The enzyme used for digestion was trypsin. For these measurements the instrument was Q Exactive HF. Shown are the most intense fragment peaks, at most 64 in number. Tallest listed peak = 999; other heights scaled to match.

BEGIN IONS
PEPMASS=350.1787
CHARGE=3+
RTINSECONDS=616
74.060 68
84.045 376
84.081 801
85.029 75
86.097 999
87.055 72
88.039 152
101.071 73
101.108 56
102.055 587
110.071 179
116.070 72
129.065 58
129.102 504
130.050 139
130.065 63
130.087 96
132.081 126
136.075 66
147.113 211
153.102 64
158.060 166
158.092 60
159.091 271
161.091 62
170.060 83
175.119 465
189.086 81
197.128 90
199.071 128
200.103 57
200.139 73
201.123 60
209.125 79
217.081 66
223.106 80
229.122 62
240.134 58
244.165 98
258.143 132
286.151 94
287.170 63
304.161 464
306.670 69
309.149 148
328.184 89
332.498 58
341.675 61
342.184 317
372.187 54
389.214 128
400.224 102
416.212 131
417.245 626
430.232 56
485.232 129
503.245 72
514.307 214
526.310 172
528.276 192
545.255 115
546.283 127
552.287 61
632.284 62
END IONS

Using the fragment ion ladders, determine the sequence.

The precursor sits at m/z 350.1787 with charge 3+, so the neutral mass is 1047.514 Da.

y ladder (C-terminus first), start = water + proton (19.018):
y1 175.119: +156.101 = R
y2 304.161: +129.042 = E
y3 417.245: +113.084 = L/I
y4 546.283: +129.038 = E
What is left from the last y ion to MH+: 502.24 = a gap of unknown composition

b ladder (N-terminus first), start = proton (1.007):
b2 200.139: +199.132 = a gap that could be A + K
b3 287.170: +87.031 = S
b4 416.212: +129.042 = E
b5 503.245: +87.033 = S
b6 632.284: +129.039 = E
From the last b ion to the whole peptide (MH+ - H2O): 398.23 = a gap of unknown composition

From these steps alone: <gap 199.132>SESELER. I and L are not distinguished.

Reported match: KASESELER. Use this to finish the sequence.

The gap of 199.132 is KA, calculated 199.132.
The whole peptide comes to 1047.520 Da, against 1047.514 measured.

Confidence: 0.99
Ions assigned: {"84.05": "immonium E-H2O", "84.08": "immonium K-NH3", "86.10": "immonium L/I", "101.11": "a1", "102.06": "immonium E", "158.09": "y1-NH3", "175.12": "y1", "200.14": "b2", "209.13": "y3++", "286.15": "y2-H2O", "287.17": "b3", "304.16": "y2", "416.21": "b4", "417.25": "y3", "485.23": "b5-H2O", "503.25": "b5", "528.28": "y4-H2O", "546.28": "y4", "632.28": "b6"}